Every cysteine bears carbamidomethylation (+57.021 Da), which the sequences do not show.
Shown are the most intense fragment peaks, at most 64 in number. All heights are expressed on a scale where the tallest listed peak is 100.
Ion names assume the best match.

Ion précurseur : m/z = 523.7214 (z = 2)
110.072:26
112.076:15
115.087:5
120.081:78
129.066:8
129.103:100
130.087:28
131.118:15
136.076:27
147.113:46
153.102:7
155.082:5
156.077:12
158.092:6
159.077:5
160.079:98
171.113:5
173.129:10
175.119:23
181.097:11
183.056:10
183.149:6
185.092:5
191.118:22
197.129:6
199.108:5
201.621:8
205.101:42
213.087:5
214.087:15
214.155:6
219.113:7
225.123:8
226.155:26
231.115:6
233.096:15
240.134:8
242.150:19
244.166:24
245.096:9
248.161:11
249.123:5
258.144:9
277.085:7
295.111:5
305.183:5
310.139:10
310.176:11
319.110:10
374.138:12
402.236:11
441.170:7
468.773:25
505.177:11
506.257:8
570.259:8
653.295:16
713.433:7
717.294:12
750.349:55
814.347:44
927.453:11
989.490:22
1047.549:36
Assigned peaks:
147.113 → y1
310.176 → y2
570.259 → y4
717.294 → y5
814.347 → y6
233.096 → b2
129.103 → y1-H2O
130.087 → y1-NH3
653.295 → y5-CH4SO
750.349 → y6-CH4SO
205.101 → a2
374.138 → int PM(ox)E
505.177 → int PM(ox)EM
136.076 → imm. Y
Match: MTPM(ox)EMYK [90%] or MTPMEM(ox)YK [5%]
Same sequence; the site is what is uncertain.
Formula: C44H71N9O14S3
Precursor mass error: -0.0 ppm
Matched intensity: 37%
Observed mass: 1045.428 Da
Peptide ends: one end was not made by the enzyme
Order not shown by the fragments: M1-T2, E5-M6

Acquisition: Species listed for the study: Spodoptera frugiperda and Trichoplusia ni. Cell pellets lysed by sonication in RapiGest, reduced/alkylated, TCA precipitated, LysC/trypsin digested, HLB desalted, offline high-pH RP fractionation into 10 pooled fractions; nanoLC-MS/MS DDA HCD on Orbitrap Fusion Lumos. Conditions of this sample: strain: Sf21; material: cells; extract: tryptic peptides, high pH reversed-phase prefractionated; method: MaxQuant Andromeda peak list, HCD FTMS. The proteins underwent trypsin digestion. Fragment m/z values are singly charged equivalents where a charge could be assigned, and as recorded otherwise.